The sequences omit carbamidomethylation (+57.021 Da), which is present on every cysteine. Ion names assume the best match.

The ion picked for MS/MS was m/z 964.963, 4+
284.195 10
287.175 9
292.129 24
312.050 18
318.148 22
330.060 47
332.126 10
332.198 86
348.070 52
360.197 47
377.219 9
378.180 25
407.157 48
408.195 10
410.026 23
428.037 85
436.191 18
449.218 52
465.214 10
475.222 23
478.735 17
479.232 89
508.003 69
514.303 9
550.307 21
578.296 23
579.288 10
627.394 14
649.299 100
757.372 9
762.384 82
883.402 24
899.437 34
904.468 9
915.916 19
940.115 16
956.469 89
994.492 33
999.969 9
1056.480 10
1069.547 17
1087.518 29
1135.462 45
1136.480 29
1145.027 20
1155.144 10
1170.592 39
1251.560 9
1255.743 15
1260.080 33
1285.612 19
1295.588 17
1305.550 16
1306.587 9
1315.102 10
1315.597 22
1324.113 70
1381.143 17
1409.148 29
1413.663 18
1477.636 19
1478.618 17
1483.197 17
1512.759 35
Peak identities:
292.13 internal SFG
332.20 b3
360.20 internal IM(ox)V
378.18 y3
407.16 internal DSFG
408.20 internal FIM(ox)
449.22 y4
475.22 internal M(ox)VLD
478.74 y9^2
479.23 b4
514.30 b5-64
550.31 a5
578.30 b5
649.30 y6
762.38 y7
899.44 y8
956.47 y9
994.49 y19^2
1069.55 y10
1087.52 y21^2
1145.03 y22^2
1170.59 y11
1251.56 y24-17^2
1260.08 y24^2
1285.61 y12
1295.59 y25^2
1315.10 y26-18^2
1315.60 y26-17^2
1324.11 y26^2
1409.15 y28^2
1413.66 y14
1512.76 y15
Sequence: AFIM(ox)VLDSFGIGATEDADRFGDVGADTLGHIAEACAK
Estimated confidence: 99%
Next best: -
Modified residues: oxidation on M4
Bonds covered: 21 of 36
Measured neutral mass: 3855.823 Da

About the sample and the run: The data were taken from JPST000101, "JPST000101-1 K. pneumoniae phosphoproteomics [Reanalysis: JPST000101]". Sample species: Klebsiella pneumoniae. The sample: extract: phosphopeptide enrichment. Protease: trypsin. Analysis was carried out on TripleTOF 5600.